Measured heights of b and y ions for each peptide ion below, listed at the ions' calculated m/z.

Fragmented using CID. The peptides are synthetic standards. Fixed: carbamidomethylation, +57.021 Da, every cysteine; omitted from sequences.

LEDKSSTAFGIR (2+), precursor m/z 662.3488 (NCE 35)
(243.134 5) <b2>,(288.203 1) <y2>,(345.224 6) <y3>,(358.161 8) <b3>,(376.208 1) <y7²⁺>
(381.187 2) <b7²⁺>,(483.772 22) <y9²⁺>,(486.256 10) <b4>,(490.240 1) <b9²⁺>,(492.293 12) <y4>
(541.285 90) <y10²⁺>,(563.330 13) <y5>,(573.288 13) <b5>,(575.293 1) <b11²⁺>,(605.807 12) <y11²⁺>
(664.378 1) <y6>,(751.410 44) <y7>,(761.368 2) <b7>,(832.405 4) <b8>,(838.442 100) <y8>
(966.537 8) <y9>,(979.473 6) <b9>,(1036.495 1) <b10>,(1081.564 14) <y10>,(1149.579 5) <b11>
(1210.606 1) <y11>

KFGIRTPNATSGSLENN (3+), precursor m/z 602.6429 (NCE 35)
(247.104 7) <y2>,(276.171 1) <b2>,(301.692 1) <b5²⁺>,(333.192 1) <b3>,(352.216 1) <b6²⁺>
(376.146 3) <y3>,(446.276 1) <b4>,(457.764 1) <b8²⁺>,(489.230 2) <y4>,(493.283 2) <b9²⁺>
(543.806 4) <b10²⁺>,(576.262 3) <y5>,(587.322 3) <b11²⁺>,(615.833 3) <b12²⁺>,(633.284 1) <y6>
(659.349 14) <b13²⁺>,(703.425 1) <b6>,(715.891 55) <b14²⁺>,(720.316 2) <y7>,(737.368 1) <y14²⁺>
(780.412 100) <b15²⁺>,(800.478 2) <b7>,(821.364 2) <y8>,(837.434 74) <b16²⁺>,(839.413 4) <y16²⁺>
(892.401 1) <y9>,(914.521 1) <b8>,(985.558 1) <b9>,(1006.444 1) <y10>,(1086.605 1) <b10>
(1103.496 1) <y11>,(1204.544 1) <y12>

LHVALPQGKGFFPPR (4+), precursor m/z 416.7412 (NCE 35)
(126.079 1) <b2²⁺>,(175.119 4) <y1>,(185.116 8) <y3²⁺>,(211.132 4) <b4²⁺>,(251.150 1) <b2>
(258.650 2) <y4²⁺>,(267.674 3) <b5²⁺>,(272.172 8) <y2>,(283.497 1) <y7³⁺>,(302.505 1) <y8³⁺>
(315.527 1) <b9³⁺>,(316.200 6) <b6²⁺>,(332.184 1) <y5²⁺>,(334.535 1) <b10³⁺>,(345.191 1) <y9³⁺>
(350.219 2) <b3>,(369.224 33) <y3>,(377.542 100) <y10³⁺>,(380.229 8) <b7²⁺>,(383.557 1) <b11³⁺>
(408.740 5) <b8²⁺>,(421.256 4) <b4>,(424.742 1) <y7²⁺>,(432.580 6) <b12³⁺>,(453.253 15) <y8²⁺>
(471.938 2) <y13³⁺>,(472.787 1) <b9²⁺>,(497.282 1) <b14³⁺>,(501.298 3) <b10²⁺>,(516.293 2) <y4>
(517.283 17) <y9²⁺>,(517.625 17) <y14³⁺>,(534.340 35) <b5>,(565.809 30) <y10²⁺>,(574.832 20) <b11²⁺>
(622.351 1) <y11²⁺>,(631.393 1) <b6>,(648.367 17) <b12²⁺>,(663.361 1) <y5>,(707.404 1) <y13²⁺>
(720.383 1) <y6>,(745.419 1) <b14²⁺>,(759.451 1) <b7>,(816.473 1) <b8>,(1001.589 1) <b10>

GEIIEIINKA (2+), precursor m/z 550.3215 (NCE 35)
(187.071 2) <b2>,(218.150 2) <y2>,(300.155 12) <b3>,(332.193 13) <y3>,(344.205 1) <y6²⁺>
(400.747 1) <y7²⁺>,(413.239 16) <b4>,(445.277 9) <y4>,(457.289 5) <y8²⁺>,(505.798 100) <b9²⁺>
(521.811 2) <y9²⁺>,(542.282 19) <b5>,(558.361 6) <y5>,(655.366 49) <b6>,(687.404 16) <y6>
(768.450 22) <b7>,(800.488 14) <y7>,(882.493 5) <b8>,(913.572 4) <y8>,(1010.588 3) <b9>

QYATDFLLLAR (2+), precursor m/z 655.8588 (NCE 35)
(246.156 58) <y2>,(292.129 15) <b2>,(293.208 1) <y5²⁺>,(359.240 84) <y3>,(363.166 16) <b3>
(424.255 2) <y7²⁺>,(464.214 1) <b4>,(472.324 100) <y4>,(474.779 6) <y8²⁺>,(510.298 11) <y9²⁺>
(579.241 7) <b5>,(585.408 67) <y5>,(591.830 5) <y10²⁺>,(726.309 6) <b6>,(732.477 66) <y6>
(839.393 8) <b7>,(847.504 60) <y7>,(948.551 50) <y8>,(952.477 6) <b8>,(1019.588 64) <y9>
(1065.562 17) <b9>,(1136.599 5) <b10>,(1182.652 3) <y10>

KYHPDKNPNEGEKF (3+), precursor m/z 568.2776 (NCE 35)
(166.086 5) <y1>,(212.116 1) <y3²⁺>,(215.116 1) <b3²⁺>,(292.166 5) <b2>,(294.181 4) <y2>
(305.148 1) <y5²⁺>,(321.156 1) <b5²⁺>,(362.169 3) <y6²⁺>,(385.203 3) <b6²⁺>,(423.224 2) <y3>
(429.224 6) <b3>,(442.225 11) <b7²⁺>,(480.245 12) <y4>,(490.751 9) <b8²⁺>,(526.277 13) <b4>
(531.764 27) <y9²⁺>,(547.773 46) <b9²⁺>,(589.278 6) <y10²⁺>,(609.288 10) <y5>,(612.294 7) <b10²⁺>
(641.304 8) <b5>,(706.334 13) <y12²⁺>,(723.331 9) <y6>,(787.865 100) <y13²⁺>,(820.384 8) <y7>
(883.442 2) <b7>,(934.427 2) <y8>,(980.495 1) <b8>,(1062.521 1) <y9>,(1274.601 1) <y11>

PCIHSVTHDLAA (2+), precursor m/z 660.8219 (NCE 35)
(258.091 3) <b2>,(274.176 1) <y3>,(314.158 1) <y6²⁺>,(371.175 3) <b3>,(389.203 1) <y4>
(398.195 1) <b7²⁺>,(407.209 1) <y8²⁺>,(466.724 3) <b8²⁺>,(475.738 1) <y9²⁺>,(508.234 4) <b4>
(524.237 49) <b9²⁺>,(526.262 4) <y5>,(532.280 1) <y10²⁺>,(580.779 67) <b10²⁺>,(595.266 2) <b5>
(612.296 2) <y11²⁺>,(616.298 100) <b11²⁺>,(627.310 6) <y6>,(694.334 4) <b6>,(726.378 1) <y7>
(795.382 3) <b7>,(813.410 5) <y8>,(932.441 4) <b8>,(950.469 6) <y9>,(1047.468 4) <b9>
(1063.553 3) <y10>,(1160.552 1) <b10>,(1223.584 1) <y11>,(1231.589 1) <b11>

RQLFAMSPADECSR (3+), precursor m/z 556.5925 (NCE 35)
(175.119 5) <y1>,(199.629 1) <b3²⁺>,(262.151 4) <y2>,(273.163 1) <b4²⁺>,(276.116 2) <y4²⁺>
(285.167 1) <b2>,(333.629 2) <y5²⁺>,(369.148 2) <y6²⁺>,(374.202 5) <b6²⁺>,(398.251 4) <b3>
(417.674 100) <y7²⁺>,(417.718 100) <b7²⁺>,(422.182 6) <y3>,(461.190 24) <y8²⁺>,(466.245 4) <b8²⁺>
(501.763 37) <b9²⁺>,(526.710 9) <y9²⁺>,(545.319 24) <b4>,(551.224 13) <y4>,(559.277 1) <b10²⁺>
(562.229 3) <y10²⁺>,(616.357 14) <b5>,(623.798 6) <b11²⁺>,(635.763 3) <y11²⁺>,(666.251 16) <y5>
(692.305 3) <y12²⁺>,(703.813 11) <b12²⁺>,(737.288 15) <y6>,(747.329 21) <b13²⁺>,(747.397 21) <b6>
(756.334 2) <y13²⁺>,(834.341 70) <y7>,(834.429 70) <b7>,(921.373 7) <y8>,(931.482 1) <b8>
(1002.519 1) <b9>,(1052.414 1) <y9>,(1117.546 1) <b10>

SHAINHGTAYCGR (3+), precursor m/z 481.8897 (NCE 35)
(175.119 1) <y1>,(225.098 100) <b2>,(232.140 3) <y2>,(278.121 6) <y4²⁺>,(296.135 22) <b3>
(313.639 4) <y5²⁺>,(330.664 30) <b6²⁺>,(359.175 43) <b7²⁺>,(364.163 1) <y6²⁺>,(392.171 20) <y3>
(392.674 20) <y7²⁺>,(409.699 35) <b8²⁺>,(445.217 22) <b9²⁺>,(461.203 18) <y8²⁺>,(518.225 18) <y9²⁺>
(523.262 15) <b5>,(526.749 3) <b10²⁺>,(555.234 33) <y4>,(574.767 39) <y10²⁺>,(606.764 4) <b11²⁺>
(626.271 48) <y5>,(635.275 2) <b12²⁺>,(660.321 12) <b6>,(717.343 1) <b7>,(727.319 35) <y6>
(784.341 41) <y7>,(889.427 1) <b9>,(921.400 1) <y8>,(1035.443 1) <y9>

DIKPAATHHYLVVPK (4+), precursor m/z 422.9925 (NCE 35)
(147.113 5) <y1>,(172.121 4) <y3²⁺>,(221.655 3) <y4²⁺>,(227.637 4) <b4²⁺>,(229.118 11) <b2>
(244.166 55) <y2>,(263.155 2) <b5²⁺>,(278.197 4) <y5²⁺>,(285.841 1) <y7³⁺>,(298.674 1) <b6²⁺>
(324.507 2) <b9³⁺>,(331.527 7) <y8³⁺>,(343.234 33) <y3>,(349.198 2) <b7²⁺>,(357.213 1) <b3>
(359.729 13) <y6²⁺>,(365.210 17) <y9³⁺>,(378.861 8) <b10³⁺>,(388.889 9) <y10³⁺>,(412.568 3) <y11³⁺>
(416.556 33) <b11³⁺>,(417.727 4) <b8²⁺>,(428.258 9) <y7²⁺>,(442.302 66) <y4>,(444.919 26) <y12³⁺>
(449.579 7) <b12³⁺>,(454.266 5) <b4>,(482.602 11) <b13³⁺>,(486.257 16) <b9²⁺>,(487.617 100) <y13³⁺>
(496.787 24) <y8²⁺>,(514.952 2) <b14³⁺>,(525.303 17) <b5>,(525.312 17) <y14³⁺>,(547.311 19) <y9²⁺>
(555.386 11) <y5>,(567.788 67) <b10²⁺>,(582.830 14) <y10²⁺>,(596.340 10) <b6>,(618.348 6) <y11²⁺>
(624.330 24) <b11²⁺>,(666.875 12) <y12²⁺>,(673.864 2) <b12²⁺>,(697.388 1) <b7>,(718.450 3) <y6>
(723.399 17) <b13²⁺>,(834.447 2) <b8>,(855.509 3) <y7>,(992.568 1) <y8>

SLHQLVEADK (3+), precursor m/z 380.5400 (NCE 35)
(147.113 4) <y1>,(167.092 1) <y3²⁺>,(201.123 6) <b2>,(231.613 3) <y4²⁺>,(233.624 1) <b4²⁺>
(262.140 3) <y2>,(281.148 12) <y5²⁺>,(290.166 9) <b5²⁺>,(333.177 18) <y3>,(337.690 2) <y6²⁺>
(338.182 2) <b3>,(339.700 45) <b6²⁺>,(401.719 2) <y7²⁺>,(404.222 5) <b7²⁺>,(439.740 3) <b8²⁺>
(462.219 100) <y4>,(466.241 2) <b4>,(470.248 31) <y8²⁺>,(497.254 2) <b9²⁺>,(526.790 4) <y9²⁺>
(561.288 16) <y5>,(579.325 20) <b5>,(674.372 1) <y6>,(678.393 5) <b6>,(802.430 1) <y7>
(807.436 1) <b7>,(878.473 1) <b8>

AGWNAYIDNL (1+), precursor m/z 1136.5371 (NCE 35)
(361.172 8) <y3>,(429.188 4) <b4>,(474.256 4) <y4>,(500.225 19) <b5>,(637.319 29) <y5>
(663.289 76) <b6>,(708.356 11) <y6>,(776.373 100) <b7>,(822.399 10) <y7>,(891.400 85) <b8>
(1005.442 75) <b9>,(1008.479 10) <y8>